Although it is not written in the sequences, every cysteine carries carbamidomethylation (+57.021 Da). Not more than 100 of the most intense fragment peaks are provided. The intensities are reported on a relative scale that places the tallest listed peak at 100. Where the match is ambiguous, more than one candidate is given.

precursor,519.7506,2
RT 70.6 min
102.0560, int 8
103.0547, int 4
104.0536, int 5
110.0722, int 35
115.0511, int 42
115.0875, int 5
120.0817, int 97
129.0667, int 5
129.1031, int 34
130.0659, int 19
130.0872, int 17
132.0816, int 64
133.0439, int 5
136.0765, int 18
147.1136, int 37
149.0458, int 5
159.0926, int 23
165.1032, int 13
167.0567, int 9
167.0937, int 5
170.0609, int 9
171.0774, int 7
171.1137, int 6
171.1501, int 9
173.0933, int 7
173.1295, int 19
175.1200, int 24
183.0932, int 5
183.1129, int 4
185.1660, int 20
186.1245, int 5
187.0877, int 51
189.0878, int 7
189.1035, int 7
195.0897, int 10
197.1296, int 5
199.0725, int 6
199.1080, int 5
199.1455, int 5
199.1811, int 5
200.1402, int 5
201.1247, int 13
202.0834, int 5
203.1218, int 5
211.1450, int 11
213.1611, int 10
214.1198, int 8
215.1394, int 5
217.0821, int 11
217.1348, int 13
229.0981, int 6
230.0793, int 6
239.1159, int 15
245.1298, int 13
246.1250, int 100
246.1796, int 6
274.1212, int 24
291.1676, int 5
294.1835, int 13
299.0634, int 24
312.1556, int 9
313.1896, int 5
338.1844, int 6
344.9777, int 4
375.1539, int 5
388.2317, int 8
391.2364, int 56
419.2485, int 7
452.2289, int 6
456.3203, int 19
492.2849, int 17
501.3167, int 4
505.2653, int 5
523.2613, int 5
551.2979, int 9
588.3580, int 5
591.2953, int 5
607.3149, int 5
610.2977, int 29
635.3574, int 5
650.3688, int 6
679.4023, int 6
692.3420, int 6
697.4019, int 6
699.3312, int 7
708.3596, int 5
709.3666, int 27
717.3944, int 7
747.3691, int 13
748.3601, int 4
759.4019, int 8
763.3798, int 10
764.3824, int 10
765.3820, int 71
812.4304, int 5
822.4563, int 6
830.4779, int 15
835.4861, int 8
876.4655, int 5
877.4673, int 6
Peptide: SWGTDTPFK (0.99)
Modified residues: none
Monoisotopic mass: 1037.4818 Da
Backbone bonds with an ion: 7 of 8
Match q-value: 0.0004
Source protein: Large ribosomal subunit protein uL5m (CAALFM_C207680WA, A0A1D8PHY2)
Position in protein: 97-105
Protein's organism: Candida albicans
Observed mass: 1037.487 Da
Peaks accounted for:
  147.1136 y1
  294.1835 y2
  391.2364 y3
  492.2849 y4
  607.3149 y5
  708.3596 y6
  765.3820 y7
  274.1212 b2
  129.1031 y1-H2O
  130.0872 y1-NH3
  747.3691 y7-H2O
  748.3601 y7-NH3
  246.1250 a2
  375.1539 int GTDT
  120.0817 immonium F
  159.0926 immonium W
Likely also present: RPITQTVEELGVGR, charge 3, m/z 518.96; its peaks: y1 175.1200, y4 388.2317, y5 501.3167, b6 697.4019, y7 759.4019

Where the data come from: The sample comes from Candida albicans. Sample details: material: isolated mitochondria; extract: FASP trypsin digest. The proteins were cleaved with trypsin. MS instrument: LTQ Orbitrap Elite | fragmentation: HCD.